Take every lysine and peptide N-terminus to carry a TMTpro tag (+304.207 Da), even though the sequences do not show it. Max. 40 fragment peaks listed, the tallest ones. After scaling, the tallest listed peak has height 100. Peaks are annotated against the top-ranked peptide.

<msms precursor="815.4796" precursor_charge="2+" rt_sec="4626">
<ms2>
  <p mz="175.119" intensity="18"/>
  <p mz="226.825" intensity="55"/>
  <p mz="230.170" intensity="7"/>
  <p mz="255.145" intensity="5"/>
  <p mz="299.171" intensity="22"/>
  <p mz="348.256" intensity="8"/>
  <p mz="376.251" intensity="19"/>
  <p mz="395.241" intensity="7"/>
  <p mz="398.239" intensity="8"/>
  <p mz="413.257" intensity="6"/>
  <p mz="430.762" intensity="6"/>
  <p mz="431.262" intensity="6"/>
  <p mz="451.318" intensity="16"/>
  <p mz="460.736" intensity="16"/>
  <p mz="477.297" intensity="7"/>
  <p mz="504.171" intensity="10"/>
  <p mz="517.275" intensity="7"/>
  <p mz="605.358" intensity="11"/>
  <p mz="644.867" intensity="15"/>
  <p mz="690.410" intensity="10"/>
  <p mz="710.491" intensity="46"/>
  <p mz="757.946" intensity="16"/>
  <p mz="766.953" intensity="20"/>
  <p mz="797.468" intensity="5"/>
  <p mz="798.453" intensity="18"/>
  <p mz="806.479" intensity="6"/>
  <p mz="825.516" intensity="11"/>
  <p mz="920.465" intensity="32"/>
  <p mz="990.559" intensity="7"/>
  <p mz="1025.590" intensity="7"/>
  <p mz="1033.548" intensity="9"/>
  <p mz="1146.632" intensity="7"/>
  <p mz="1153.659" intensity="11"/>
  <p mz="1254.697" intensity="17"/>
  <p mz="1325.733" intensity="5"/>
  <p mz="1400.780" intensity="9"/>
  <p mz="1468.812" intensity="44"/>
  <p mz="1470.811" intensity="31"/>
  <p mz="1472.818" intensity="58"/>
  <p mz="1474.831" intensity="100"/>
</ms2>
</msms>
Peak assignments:
y(6): 710.49
y(7): 825.52
y(7) 2+: 413.26
y(9): 1025.59
y(11): 1153.66
y(12): 1254.70
b(1): 376.25
b(2): 477.30
b(4): 605.36
b(7): 920.47
b(8): 1033.55
b(9): 1146.63
b(12) 2+: 757.95
y(2)-NH3: 255.15
a(1): 348.26
p-H2O 2+: 806.48
Best hit: ATGAAEDLLIVRP (prob. 99%)
Bonds covered: 8 of 12 | Residues the ladder does not order: G3-A4, A5-E6, I10-R12

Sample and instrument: Enzyme used for proteolysis: trypsin. MS used: Orbitrap Fusion Lumos.